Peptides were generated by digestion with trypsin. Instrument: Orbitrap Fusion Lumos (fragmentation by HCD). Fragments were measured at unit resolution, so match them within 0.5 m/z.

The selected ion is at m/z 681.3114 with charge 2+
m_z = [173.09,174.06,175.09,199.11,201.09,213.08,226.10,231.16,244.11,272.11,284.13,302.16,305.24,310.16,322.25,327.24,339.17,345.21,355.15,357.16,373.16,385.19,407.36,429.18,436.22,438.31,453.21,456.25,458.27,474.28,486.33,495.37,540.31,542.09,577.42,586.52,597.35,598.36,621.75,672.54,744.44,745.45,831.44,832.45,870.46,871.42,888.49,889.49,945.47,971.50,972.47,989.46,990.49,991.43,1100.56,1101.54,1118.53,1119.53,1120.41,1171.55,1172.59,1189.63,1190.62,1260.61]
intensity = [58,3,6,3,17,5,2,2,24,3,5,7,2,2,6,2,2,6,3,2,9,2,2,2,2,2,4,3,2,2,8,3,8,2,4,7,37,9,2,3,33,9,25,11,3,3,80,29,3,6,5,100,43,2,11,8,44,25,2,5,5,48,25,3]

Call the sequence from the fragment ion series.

For precursor m/z 681.3114 and charge 2+: neutral mass 1360.608 Da.

In the y series, reading runs from the C-terminus and begins at water plus a proton (19.018):
y1 175.09: +156.07 = R
y2 322.25: +147.16 = F
y3 453.21: +130.96 = M
y4 540.31: +87.10 = S
y5 597.35: +57.04 = G
y6 744.44: +147.09 = F
y7 831.44: +87.00 = S
y8 888.49: +57.05 = G
y9 989.46: +100.97 = T
y10 1118.53: +129.07 = E
y11 1189.63: +71.10 = A
y12 1260.61: +70.98 = A
Difference between MH+ and the last y ion: 101.01 = T

b ions, from the N-terminus, starting at a proton (1.007):
b2 173.09: +172.08 = maybe A + T, or D + G; order not shown
b3 244.11: +71.02 = A
b4 373.16: +129.05 = E
b5 474.28: +101.12 = T

The matching peptide is TAAETGSFGSMFR; 1360.608 Da is its calculated mass.

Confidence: 99%
Assignments: y1 175.09; y2 322.25; y3 453.21; y4 540.31; y5 597.35; y6 744.44; y7 831.44; y8 888.49; y9 989.46; y9++ 495.37; y10 1118.53; y11 1189.63; y12 1260.61; b2 173.09; b3 244.11; b4 373.16; b5 474.28; y2-NH3 305.24; y3-NH3 436.22; y8-H2O 870.46; y9-H2O 971.50; y9-H2O++ 486.33; y10-H2O 1100.56; y11-H2O 1171.55; b3-H2O 226.10; b4-H2O 355.15; b5-H2O 456.25; a4 345.21; p-H2O++ 672.54; y5 13C 598.36; y6 13C 745.45; y7 13C 832.45; y8 13C 889.49; y9 13C 990.49; y10 13C 1119.53; y11 13C 1190.62